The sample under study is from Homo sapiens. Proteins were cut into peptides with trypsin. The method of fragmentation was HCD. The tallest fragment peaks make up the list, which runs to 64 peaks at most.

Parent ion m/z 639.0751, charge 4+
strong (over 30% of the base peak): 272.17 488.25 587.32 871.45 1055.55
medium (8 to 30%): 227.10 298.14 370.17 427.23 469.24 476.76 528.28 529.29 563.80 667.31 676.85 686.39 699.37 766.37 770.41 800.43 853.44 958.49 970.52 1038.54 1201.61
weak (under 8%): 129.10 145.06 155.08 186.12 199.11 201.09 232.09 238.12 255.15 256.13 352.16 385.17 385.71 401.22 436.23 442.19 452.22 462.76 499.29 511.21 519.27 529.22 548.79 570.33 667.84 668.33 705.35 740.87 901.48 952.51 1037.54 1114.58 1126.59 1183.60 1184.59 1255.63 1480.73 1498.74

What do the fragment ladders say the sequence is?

The precursor, m/z 639.0751 with charge state 4+, has neutral mass 2552.271 Da.

From a start of water plus a proton (19.018), the y ions read from the C-terminal end:
y2 272.17: +253.15 = a gap (could be P + R, in either order)
y3 401.22: +129.05 = E
y4 488.25: +87.03 = S
y5 587.32: +99.07 = V
y6 686.39: +99.07 = V
y7 800.43: +114.04 = N
y8 901.48: +101.05 = T
y9 958.49: +57.01 = G
y10 1055.55: +97.06 = P
y11 1126.59: +71.04 = A
y12 1255.63: +129.04 = E
The whole peptide (MH+) lies 1297.65 above the last y ion, matching an unread stretch

Series: b; read from: N-terminus; start: a proton (1.007):
b ion 499.29: +498.28 = an unread stretch
b ion 570.33: +71.04 = A
b ion 699.37: +129.04 = E
b ion 770.41: +71.04 = A
b ion 871.45: +101.04 = T
b ion 970.52: +99.07 = V
b ion 1114.58: +144.06 = a gap (could be G + S, in either order)
b ion 1201.61: +87.03 = S
b ion 1498.74: +297.13 = an unread stretch

Given the precursor mass, the b ion at 1201.61 and the y ion at 1255.63 break bonds that are 97.05 apart: P

Combined: [498.28]AEATV[144.06]SPEAPGTNVVSE[253.15]. These steps give only the mass of each gap.

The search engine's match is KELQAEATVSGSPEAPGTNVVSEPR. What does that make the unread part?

- KELQ: calculated 498.280, observed 498.28
- SG: calculated 144.053, observed 144.06
- PR: calculated 253.154, observed 253.15
The whole peptide comes to 2552.272 Da, against 2552.271 measured.

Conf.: near certain
Annotated peaks:
- y5, 587.32
- y4, 488.25
- y10, 1055.55
- y2, 272.17
- b8, 871.45
- internal PEA, 298.14
- b8-18, 853.44
- internal PE, 227.10
- y10^2, 528.28
- y13^2, 676.85
- b9, 970.52
- y6, 686.39
- internal PGTN, 370.17
- b7, 770.41
- y7, 800.43
- b6, 699.37
- b8-18^2, 427.23
- b12, 1201.61
- y9, 958.49
- b9-18^2, 476.76
- internal PGTNV, 469.24
- y10-18 M+1, 1038.54
- y11^2, 563.80
- y11, 1126.59
- y10-18, 1037.54
- y2-17, 255.15
- b8^2, 436.23
- b9-18, 952.51
- y3, 401.22
- b15, 1498.74
- y10-18^2, 519.27
- b5, 570.33
- internal PG, 155.08
- internal PE-28, 199.11
- internal PGT-18, 238.12
- b15-18^2, 740.87
- b12-18, 1183.60
- y13-18^2, 667.84
- b4, 499.29
- internal PGT, 256.13
- b15-18, 1480.73
- b14-18^2, 705.35
- b11-18^2, 548.79
- internal PEAPG, 452.22
- internal SGS, 232.09
- internal AE, 201.09
- b12-17, 1184.59
- b11, 1114.58
- y8, 901.48
- internal SG, 145.06
- internal SPEA, 385.17
- y12, 1255.63
- b7^2, 385.71